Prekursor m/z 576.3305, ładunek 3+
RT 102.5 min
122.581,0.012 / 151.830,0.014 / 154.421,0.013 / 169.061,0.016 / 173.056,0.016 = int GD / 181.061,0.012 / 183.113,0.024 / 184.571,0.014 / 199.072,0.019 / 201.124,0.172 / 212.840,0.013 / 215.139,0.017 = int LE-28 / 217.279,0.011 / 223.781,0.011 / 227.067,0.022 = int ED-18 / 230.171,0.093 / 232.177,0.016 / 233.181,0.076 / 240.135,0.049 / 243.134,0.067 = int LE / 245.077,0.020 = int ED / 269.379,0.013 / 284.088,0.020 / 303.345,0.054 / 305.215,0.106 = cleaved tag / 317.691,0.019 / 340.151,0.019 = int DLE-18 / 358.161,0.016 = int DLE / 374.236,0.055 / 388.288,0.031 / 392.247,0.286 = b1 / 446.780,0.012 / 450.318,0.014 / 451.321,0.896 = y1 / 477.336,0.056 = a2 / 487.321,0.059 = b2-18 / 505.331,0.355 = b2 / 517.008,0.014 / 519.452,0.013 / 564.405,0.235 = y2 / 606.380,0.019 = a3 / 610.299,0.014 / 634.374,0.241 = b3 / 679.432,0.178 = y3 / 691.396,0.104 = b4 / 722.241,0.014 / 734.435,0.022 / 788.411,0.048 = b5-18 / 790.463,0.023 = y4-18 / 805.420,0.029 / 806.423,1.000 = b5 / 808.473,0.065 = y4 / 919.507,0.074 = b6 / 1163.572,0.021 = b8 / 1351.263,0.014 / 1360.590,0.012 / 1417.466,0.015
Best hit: [+304.2071]-SLEGDLEDLK[+304.2071]
ID confidence: confident
Modified residues: a TMTpro tag on the N-terminus and a TMTpro tag on K10 | Formula: C63[13C]14H129N13[15N]4O26 | Calculated monoisotopic mass: 1725.9646 Da | Precursor mass error: +2.9 ppm | Bonds covered: 9 of 9 | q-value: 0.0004

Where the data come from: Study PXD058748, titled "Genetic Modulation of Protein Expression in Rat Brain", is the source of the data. Origin (species): Rattus norvegicus. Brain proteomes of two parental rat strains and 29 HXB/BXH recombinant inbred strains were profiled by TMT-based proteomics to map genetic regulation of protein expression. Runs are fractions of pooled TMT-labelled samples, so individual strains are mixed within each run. Conditions of this sample: material: whole brain. Proteins were cut into peptides with trypsin. The fragmentation method was HCD, and the measurements were made on Orbitrap Fusion.